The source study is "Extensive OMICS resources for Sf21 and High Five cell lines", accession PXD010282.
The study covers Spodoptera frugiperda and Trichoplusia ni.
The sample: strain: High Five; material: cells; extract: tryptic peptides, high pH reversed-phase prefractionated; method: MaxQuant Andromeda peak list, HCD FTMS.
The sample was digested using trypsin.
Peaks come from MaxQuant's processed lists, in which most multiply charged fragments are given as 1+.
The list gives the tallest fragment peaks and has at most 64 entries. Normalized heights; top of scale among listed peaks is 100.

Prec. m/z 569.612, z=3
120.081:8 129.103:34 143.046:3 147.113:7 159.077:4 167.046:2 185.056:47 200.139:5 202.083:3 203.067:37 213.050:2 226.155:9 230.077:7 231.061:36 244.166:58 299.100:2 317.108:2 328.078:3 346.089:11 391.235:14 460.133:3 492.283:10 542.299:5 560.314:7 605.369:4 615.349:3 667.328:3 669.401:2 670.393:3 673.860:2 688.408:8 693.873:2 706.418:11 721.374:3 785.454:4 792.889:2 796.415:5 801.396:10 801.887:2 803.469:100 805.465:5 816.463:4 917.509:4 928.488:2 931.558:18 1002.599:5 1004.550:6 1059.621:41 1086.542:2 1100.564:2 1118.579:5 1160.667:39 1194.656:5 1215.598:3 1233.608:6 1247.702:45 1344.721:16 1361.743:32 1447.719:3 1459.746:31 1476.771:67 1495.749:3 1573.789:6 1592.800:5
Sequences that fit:
1. DDDNSTGAKPTLTFPK - very strong, 99%
PTMs: none
Molecular formula: C73H115N19O28
Backbone bonds with an ion: 14 of 15
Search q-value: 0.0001
From protein: Vesicle-associated membrane protein/synaptobrevin-binding protein isoform X1 (LOC113494037, A0A7E5VI16)
Position in protein: 176-191
Measured neutral mass: 1705.814 Da
Residues the ladder does not order: none
Peak identities: y1 = 147.113 | y2 = 244.166 | y3 = 391.235 | y4 = 492.283 | y5 = 605.369 | y6 = 706.418 | y7 = 803.469 | y8 = 931.558 | y9 = 1002.599 | y10 = 1059.621 | y11 = 1160.667 | y12 = 1247.702 | y13 = 1361.743 | y14 = 1476.771 | b2 = 231.061 | b3 = 346.089 | b4 = 460.133 | y1-H2O = 129.103 | y2-H2O = 226.155 | y6-H2O = 688.408 | y7-H2O = 785.454 | y12-H2O++ = 615.349 | y13-NH3 = 1344.721 | y14-NH3 = 1459.746 | y15-H2O = 1573.789 | b2-H2O = 213.050 | b3-H2O = 328.078 | a2 = 203.067 | internal TG = 159.077 | internal AK = 200.139 | internal NS = 202.083 | internal DN = 230.077 | internal DNS-H2O = 299.100 | internal DNS = 317.108 | imm F = 120.081